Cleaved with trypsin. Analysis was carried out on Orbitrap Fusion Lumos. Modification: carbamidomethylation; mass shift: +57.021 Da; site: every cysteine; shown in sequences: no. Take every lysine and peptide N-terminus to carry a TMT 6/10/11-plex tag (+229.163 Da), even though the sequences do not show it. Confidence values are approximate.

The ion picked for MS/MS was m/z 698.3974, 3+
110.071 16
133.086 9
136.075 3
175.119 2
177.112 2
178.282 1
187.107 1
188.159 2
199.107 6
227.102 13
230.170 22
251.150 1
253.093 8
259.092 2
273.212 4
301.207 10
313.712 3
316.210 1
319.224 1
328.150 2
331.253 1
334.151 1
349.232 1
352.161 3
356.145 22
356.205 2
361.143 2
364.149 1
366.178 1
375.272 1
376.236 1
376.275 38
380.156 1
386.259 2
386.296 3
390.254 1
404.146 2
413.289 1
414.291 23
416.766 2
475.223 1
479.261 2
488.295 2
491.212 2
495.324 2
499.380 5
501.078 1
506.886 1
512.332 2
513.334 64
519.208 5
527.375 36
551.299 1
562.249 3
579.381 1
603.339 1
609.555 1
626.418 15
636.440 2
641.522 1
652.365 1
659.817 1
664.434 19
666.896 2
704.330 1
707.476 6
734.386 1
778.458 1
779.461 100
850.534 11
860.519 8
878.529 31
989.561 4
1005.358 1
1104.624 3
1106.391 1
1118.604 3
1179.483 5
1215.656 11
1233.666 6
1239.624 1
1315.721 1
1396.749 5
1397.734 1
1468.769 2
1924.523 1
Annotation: 376.275 -> y1 +K, 513.334 -> y2 +H, 626.418 -> y3 +I, 313.712 -> y3(2+), 349.232 -> y4(2+) +A, 860.519 -> y5 +Y, 989.561 -> y6 +E, 1118.604 -> y7 +E, 1215.656 -> y8 +P, 301.207 -> b1 +A, 414.291 -> b2 +L, 527.375 -> b3 +I, 664.434 -> b4 +H, 779.461 -> b5 +D, 878.529 -> b6 +V, 488.295 -> b7(2+) +P, 1104.624 -> b8 +E, 1233.666 -> b9 +E, 734.386 -> b11(2+) +YA, 495.324 -> y2-H2O, 273.212 -> a1, 386.296 -> a2, 499.380 -> a3, 636.440 -> a4, 850.534 -> a6, 199.107 -> internal PE-CO, 227.102 -> internal PE, 251.150 -> internal IH, 253.093 -> internal HD, 259.092 -> internal EE, 352.161 -> internal HDV, 356.145 -> internal PEE, 364.149 -> internal EYA, 366.178 -> internal IHD, 479.261 -> internal LIHD, 519.208 -> internal PEEY, 110.071 -> imm H, 136.075 -> imm Y, 230.170 -> tag ion
Candidate sequences: {"ALIHDVPEEYAIHK": "near certain, 99%"}
Monoisotopic mass: 2092.1723 Da; Mass error: -0.9 ppm; Share of listed intensity explained: 86%; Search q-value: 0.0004; Neutral mass: 2092.170 Da